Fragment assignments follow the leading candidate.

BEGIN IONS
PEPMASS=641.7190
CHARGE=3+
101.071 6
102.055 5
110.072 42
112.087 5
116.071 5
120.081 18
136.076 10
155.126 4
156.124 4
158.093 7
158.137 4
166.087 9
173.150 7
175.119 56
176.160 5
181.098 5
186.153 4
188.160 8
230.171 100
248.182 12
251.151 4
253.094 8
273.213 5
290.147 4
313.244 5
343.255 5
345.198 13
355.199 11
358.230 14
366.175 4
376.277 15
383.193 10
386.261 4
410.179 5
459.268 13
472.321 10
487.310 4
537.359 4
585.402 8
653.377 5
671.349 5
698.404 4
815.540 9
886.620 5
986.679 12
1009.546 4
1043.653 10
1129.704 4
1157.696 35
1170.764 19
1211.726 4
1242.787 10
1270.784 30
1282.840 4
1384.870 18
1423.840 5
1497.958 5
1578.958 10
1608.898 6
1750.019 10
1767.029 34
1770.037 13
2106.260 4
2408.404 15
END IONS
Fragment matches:
mz,ion
175.119,y1 +R
290.147,y2 +D
653.377,y5 +LLH
1009.546,y8 +ENI
1578.958,y11 +LK(+229.16)V
345.198,b1 +(+229.16)-D
815.540,b3 +LK(+229.16)
1043.653,b5 +VE
1157.696,b6 +N
1270.784,b7 +I
158.093,y1-17
410.179,y3-17
1129.704,a6
1242.787,a7
366.175,LHD internal
102.055,immonium E
110.072,immonium H
112.087,immonium R-17
230.171,intact tag
Candidate peptides:
#1 (+229.16)-DLK(+229.16)VENILLHDR (99%)
Theoretical neutral mass: 1922.1355 Da
Mass error: -0.2 ppm
Share of listed intensity explained: 48%
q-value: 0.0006
Source protein: AP2-associated protein kinase 1 (AAK1, Q2M2I8)
Precursor neutral mass: 1922.135 Da
Residues the ladder does not order: L2-K3, L8-H10

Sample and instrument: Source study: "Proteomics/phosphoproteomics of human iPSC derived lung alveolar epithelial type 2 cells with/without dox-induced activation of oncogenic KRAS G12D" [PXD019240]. Species of origin: Homo sapiens. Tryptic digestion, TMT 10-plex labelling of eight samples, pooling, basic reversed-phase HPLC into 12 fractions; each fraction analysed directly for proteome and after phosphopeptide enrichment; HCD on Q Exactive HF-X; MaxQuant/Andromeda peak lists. The sample: strain: iPSC line with NKX2-1 GFP and SFTPC tdTomato reporters; material: iPSC-derived alveolar epithelial type 2 cells; genotype: doxycycline-inducible KRAS G12D in AAVS1; extract: whole proteome; tmt mix: doxycycline vs vehicle. Cleavage enzyme: trypsin. Analysis was carried out on Q Exactive HF-X. Multiply charged fragments may be listed at their singly charged m/z, since the data were charge-deconvoluted.